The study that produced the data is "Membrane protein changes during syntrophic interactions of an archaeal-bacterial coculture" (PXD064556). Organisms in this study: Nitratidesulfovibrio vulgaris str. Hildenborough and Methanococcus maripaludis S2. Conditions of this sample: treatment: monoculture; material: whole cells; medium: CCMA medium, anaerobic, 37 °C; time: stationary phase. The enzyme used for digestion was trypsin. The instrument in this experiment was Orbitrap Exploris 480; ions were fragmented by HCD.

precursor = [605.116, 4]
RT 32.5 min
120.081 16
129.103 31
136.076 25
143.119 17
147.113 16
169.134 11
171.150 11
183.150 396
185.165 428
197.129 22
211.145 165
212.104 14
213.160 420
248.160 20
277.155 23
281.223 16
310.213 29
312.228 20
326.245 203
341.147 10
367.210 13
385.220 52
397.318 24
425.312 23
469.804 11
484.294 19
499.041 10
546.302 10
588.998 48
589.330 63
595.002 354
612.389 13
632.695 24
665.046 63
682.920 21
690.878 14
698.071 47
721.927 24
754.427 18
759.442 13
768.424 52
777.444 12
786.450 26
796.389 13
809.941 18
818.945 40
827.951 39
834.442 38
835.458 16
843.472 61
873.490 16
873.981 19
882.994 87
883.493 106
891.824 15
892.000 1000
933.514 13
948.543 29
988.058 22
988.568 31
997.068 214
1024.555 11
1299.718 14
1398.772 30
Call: IVLVPIPNETARLEIFKVHTK (confidence 99%)
Theoretical neutral mass: 2416.4206 Da | Bonds covered: 13 of 20 | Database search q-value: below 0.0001 | From protein: CDC48 cell division cycle protein family member (MMP0176, Q6M0U2) | Position in protein: 671-691 | Species: Methanococcus maripaludis | Neutral mass: 2416.435 Da | Residues whose order the peaks leave open: I1-V2, T10-F16
Peak assignments:
| m/z | ion |
|---|---|
| 147.113 | y1 |
| 248.160 | y2 |
| 385.220 | y3 |
| 484.294 | y4 |
| 612.389 | y5 |
| 721.927 | y12 2+ |
| 786.450 | y13 2+ |
| 843.472 | y14 2+ |
| 892.000 | y15 2+ |
| 595.002 | y15 3+ |
| 948.543 | y16 2+ |
| 632.695 | y16 3+ |
| 997.068 | y17 2+ |
| 665.046 | y17 3+ |
| 698.071 | y18 3+ |
| 213.160 | b2 |
| 326.245 | b3 |
| 425.312 | b4 |
| 129.103 | y1-H2O |
| 367.210 | y3-H2O |
| 777.444 | y13-H2O 2+ |
| 882.994 | y15-H2O 2+ |
| 883.493 | y15-NH3 2+ |
| 988.058 | y17-H2O 2+ |
| 185.165 | a2 |
| 397.318 | a4 |
| 169.134 | int. VP-CO |
| 183.150 | int. PI-CO |
| 197.129 | int. VP |
| 211.145 | int. PI |
| 212.104 | int. PN |
| 310.213 | int. LVP |
| 312.228 | int. VLV |
| 341.147 | int. PNE |
| 120.081 | immonium F |
| 988.568 | y17-H2O 2+ iso1 |